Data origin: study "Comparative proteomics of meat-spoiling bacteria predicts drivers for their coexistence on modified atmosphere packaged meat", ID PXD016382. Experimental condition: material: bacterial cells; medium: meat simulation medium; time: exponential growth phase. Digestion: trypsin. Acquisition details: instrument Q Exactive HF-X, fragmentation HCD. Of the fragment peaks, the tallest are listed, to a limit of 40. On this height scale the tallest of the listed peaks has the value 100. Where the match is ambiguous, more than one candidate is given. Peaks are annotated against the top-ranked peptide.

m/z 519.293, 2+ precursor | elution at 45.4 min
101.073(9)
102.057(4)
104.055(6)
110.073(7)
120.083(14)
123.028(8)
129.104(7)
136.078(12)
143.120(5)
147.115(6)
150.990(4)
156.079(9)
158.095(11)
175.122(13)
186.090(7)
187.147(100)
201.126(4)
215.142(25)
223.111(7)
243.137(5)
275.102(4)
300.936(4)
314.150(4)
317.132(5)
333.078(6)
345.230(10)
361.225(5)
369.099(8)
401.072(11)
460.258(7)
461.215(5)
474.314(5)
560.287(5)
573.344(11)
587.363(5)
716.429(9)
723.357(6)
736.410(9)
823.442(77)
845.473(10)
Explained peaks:
136.08 imm Y
158.10 y1-NH3
175.12 y1
187.15 a2
201.13 internal IS
215.14 b2
345.23 y3
460.26 y4
573.34 y5
736.41 y6
823.44 y7
Possible identities:
1. TISYLDAVR - 99%
PTMs: none; Elemental formula: C46H76N12O15; Explained intensity: 59%; Bond coverage: 6 of 8; Order not fixed by the main ion series: T1-I2, A7-V8